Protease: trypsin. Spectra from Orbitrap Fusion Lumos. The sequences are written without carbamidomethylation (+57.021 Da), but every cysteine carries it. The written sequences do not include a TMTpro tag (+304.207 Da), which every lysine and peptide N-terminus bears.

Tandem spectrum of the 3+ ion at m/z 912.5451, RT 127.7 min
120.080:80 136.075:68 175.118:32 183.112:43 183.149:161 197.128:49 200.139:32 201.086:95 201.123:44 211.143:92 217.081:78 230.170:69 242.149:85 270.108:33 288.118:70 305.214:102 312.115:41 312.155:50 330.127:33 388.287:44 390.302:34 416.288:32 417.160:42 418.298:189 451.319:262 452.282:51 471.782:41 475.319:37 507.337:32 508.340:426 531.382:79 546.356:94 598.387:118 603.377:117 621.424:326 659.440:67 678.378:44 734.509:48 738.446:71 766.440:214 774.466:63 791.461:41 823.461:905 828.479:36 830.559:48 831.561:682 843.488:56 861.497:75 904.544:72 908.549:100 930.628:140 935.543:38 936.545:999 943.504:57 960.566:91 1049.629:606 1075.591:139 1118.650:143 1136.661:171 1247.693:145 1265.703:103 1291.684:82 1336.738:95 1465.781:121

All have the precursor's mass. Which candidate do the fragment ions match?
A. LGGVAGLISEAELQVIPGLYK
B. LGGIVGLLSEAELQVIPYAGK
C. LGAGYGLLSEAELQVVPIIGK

C
Matched fragment ions of the b and y series: 3 for A, 4 for B and 19 for C.

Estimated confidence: 99%
Fragment ions: Y immonium = 136.075, int(LS-18) = 183.112, int(PI-28) = 183.149, int(VP) = 197.128, int(EA) = 201.086, int(LS) = 201.123, int(PI) = 211.143, int(SE) = 217.081, int(LQ) = 242.149, int(SEA-18) = 270.108, int(SEA) = 288.118, tag ion = 305.214, int(EAE) = 330.127, a1 = 390.302, y5^2+ = 416.288, int(SEAE) = 417.160, b1 = 418.298, y1 = 451.319, b2 = 475.319, y2 = 508.340, b3 = 546.356, b4 = 603.377, y3 = 621.424, y4 = 734.509, a5 = 738.446, b5 = 766.440, b6 = 823.461, y5 = 831.561, a7 = 908.549, y6 = 930.628, b7 = 936.545, b8 = 1049.629, b9-18 = 1118.650, b9 = 1136.661, b10-18 = 1247.693, b10 = 1265.703, b11 = 1336.738, b12 = 1465.781